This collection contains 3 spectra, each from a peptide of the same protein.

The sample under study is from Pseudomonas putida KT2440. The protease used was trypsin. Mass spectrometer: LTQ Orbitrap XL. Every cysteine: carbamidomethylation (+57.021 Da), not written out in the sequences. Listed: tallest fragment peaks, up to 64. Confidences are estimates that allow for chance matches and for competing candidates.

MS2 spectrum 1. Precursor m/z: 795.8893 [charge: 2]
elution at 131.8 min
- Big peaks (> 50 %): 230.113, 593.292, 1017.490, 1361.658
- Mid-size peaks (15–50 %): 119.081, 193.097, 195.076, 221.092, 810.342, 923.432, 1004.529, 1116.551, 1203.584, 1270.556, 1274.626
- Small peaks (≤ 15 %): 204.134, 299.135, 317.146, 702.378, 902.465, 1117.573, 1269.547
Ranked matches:
- TQSASVDFSSTSFVK	90%
Matched peaks: 230.113 b2, 299.135 b3-H2O, 317.146 b3, 593.292 y11-H2O 2+, 902.465 y8, 1017.490 y9, 1116.551 y10, 1203.584 y11, 1274.626 y12, 1361.658 y13

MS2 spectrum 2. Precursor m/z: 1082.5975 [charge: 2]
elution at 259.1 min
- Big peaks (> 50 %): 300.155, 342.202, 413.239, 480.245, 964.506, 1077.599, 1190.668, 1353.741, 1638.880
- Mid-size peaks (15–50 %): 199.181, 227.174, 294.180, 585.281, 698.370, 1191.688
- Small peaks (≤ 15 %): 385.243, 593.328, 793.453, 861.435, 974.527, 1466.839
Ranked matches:
- ILDAIGDLYLLGNSLIGEFK	99%
Matched peaks: 199.181 a2, 227.174 b2, 294.180 y2, 300.155 int(LDA), 342.202 b3, 385.243 a4, 413.239 b4, 480.245 y4, 593.328 y5, 698.370 b7, 793.453 y7, 964.506 y9, 974.527 b9, 1077.599 y10, 1190.668 y11, 1353.741 y12, 1466.839 y13, 1638.880 y15

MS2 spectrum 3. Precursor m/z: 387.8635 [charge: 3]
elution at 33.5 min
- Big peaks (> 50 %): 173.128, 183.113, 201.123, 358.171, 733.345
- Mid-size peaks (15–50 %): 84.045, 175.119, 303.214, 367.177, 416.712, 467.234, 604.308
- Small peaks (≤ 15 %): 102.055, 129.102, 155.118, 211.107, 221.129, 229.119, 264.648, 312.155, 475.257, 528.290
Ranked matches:
- EVTVEEGDKR	99%
Matched peaks: 84.045 imm(E-H2O), 102.055 a1, 175.119 y1, 201.123 a2, 211.107 b2-H2O, 229.119 b2, 303.214 y2, 312.155 b3-H2O, 358.171 y6-H2O 2+, 367.177 y6 2+, 416.712 y7 2+, 467.234 y8 2+, 475.257 y4, 604.308 y5, 733.345 y6

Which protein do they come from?
UDP-3-O-acyl-N-acetylglucosamine deacetylase (lpxC, Q88N71).

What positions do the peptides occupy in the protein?
EVTVEEGDKR (134-143), TQSASVDFSSTSFVK (169-183), ILDAIGDLYLLGNSLIGEFK (239-258).

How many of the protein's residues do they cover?
The sequence coverage is 45 of 303 residues, equal to 15%.